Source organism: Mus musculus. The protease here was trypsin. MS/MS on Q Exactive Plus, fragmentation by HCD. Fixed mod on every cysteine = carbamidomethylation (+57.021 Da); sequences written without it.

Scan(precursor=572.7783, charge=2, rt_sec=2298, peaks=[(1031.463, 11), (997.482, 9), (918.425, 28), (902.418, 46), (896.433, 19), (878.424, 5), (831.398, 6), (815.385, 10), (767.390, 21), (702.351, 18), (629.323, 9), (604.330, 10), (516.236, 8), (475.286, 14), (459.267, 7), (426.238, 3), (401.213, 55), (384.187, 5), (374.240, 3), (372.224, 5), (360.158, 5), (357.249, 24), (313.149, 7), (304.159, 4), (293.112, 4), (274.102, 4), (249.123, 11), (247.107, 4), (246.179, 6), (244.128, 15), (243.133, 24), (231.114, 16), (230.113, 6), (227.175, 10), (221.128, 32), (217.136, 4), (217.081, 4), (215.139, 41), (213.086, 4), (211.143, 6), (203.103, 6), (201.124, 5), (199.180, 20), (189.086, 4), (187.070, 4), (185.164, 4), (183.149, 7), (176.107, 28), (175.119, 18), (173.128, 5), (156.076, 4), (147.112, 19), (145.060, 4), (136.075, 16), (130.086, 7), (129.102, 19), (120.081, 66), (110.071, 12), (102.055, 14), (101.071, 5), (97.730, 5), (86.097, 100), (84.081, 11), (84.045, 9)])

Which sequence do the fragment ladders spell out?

The precursor ion at m/z 572.7783 carries charge 2+, so its neutral mass is 1143.542 Da.

From the C-terminus, the y series, with water plus one proton (19.018) as its origin:
y1 175.119: +156.101 = R
y2 304.159: +129.040 = E
y3 401.213: +97.054 = P
y? 815.385: +414.172 = a gap of unknown composition
y? 902.418: +87.033 = S
y? 1031.463: +129.045 = E
Final y -> MH+: 113.09 = L/I

Partial sequence: LES[gap 414.172]PER. L = Leu or Ile.

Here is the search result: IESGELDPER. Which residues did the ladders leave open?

414.172 Da is GELD, whose residues add up to 414.175.
Whole peptide: calculated 1143.541 Da, measured 1143.542.

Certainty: firm, 99%
Assigned peaks:
mz,ion
84.045,imm. E-H2O
86.097,imm. L/I
102.055,imm. E
175.119,y1
215.139,a2
243.133,b2
274.102,internal-ESG
304.159,y2
384.187,y3-NH3
401.213,y3
815.385,y7
902.418,y8
1031.463,y9
Likely also present: LLSEGADVNAR, 2+, precursor 572.80. Ions: b2 227.175, y4 459.267, y7 702.351, y8 831.398, y9 918.425